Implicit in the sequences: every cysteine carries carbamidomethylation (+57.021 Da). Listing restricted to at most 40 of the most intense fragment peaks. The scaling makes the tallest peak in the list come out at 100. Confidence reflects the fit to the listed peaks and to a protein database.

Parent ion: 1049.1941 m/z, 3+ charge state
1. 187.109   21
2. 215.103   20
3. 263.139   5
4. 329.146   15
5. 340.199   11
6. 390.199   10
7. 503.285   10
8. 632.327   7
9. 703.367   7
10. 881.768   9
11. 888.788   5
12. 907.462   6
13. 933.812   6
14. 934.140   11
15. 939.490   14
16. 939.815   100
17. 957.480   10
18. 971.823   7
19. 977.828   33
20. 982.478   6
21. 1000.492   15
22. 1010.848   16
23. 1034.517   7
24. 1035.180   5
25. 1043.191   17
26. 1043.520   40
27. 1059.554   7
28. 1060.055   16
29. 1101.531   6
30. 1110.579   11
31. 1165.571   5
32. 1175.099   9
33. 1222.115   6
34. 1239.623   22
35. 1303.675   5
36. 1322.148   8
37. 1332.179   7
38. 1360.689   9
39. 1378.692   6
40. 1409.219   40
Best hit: DVNPGGKEETPGQ(+0.98)RPAVTETHQLAELNEK, probability 75%
Peak identities:
| m/z | ion |
|---|---|
| 939.815 | y26³⁺ |
| 1043.520 | prec-NH3³⁺ |
| 1409.219 | y26²⁺ |
| 977.828 | y27³⁺ |
| 1239.623 | y22²⁺ |
| 187.109 | a2 |
| 215.103 | b2 |
| 1043.191 | prec-H2O³⁺ |
| 1060.055 | y19²⁺ |
| 1010.848 | y28³⁺ |
| 329.146 | b3 |
| 1110.579 | y20²⁺ |
| 340.199 | int PGGK |
| 390.199 | y3 |
| 503.285 | y4 |
| 1175.099 | y21²⁺ |
| 1360.689 | y25²⁺ |
| 1322.148 | b25²⁺ |
| 703.367 | y6 |
| 1332.179 | y24²⁺ |
| 632.327 | y5 |
| 1222.115 | b23²⁺ |
| 1101.531 | b21²⁺ |
| 1378.692 | b26²⁺ |
| 982.478 | b19²⁺ |
| 1303.675 | y23²⁺ |
| 1165.571 | b22²⁺ |

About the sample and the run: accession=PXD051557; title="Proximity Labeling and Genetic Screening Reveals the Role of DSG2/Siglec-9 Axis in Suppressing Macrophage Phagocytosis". The biological material was derived from Homo sapiens. The proteins had been digested by trypsin. Recorded with HCD fragmentation (instrument: Q Exactive).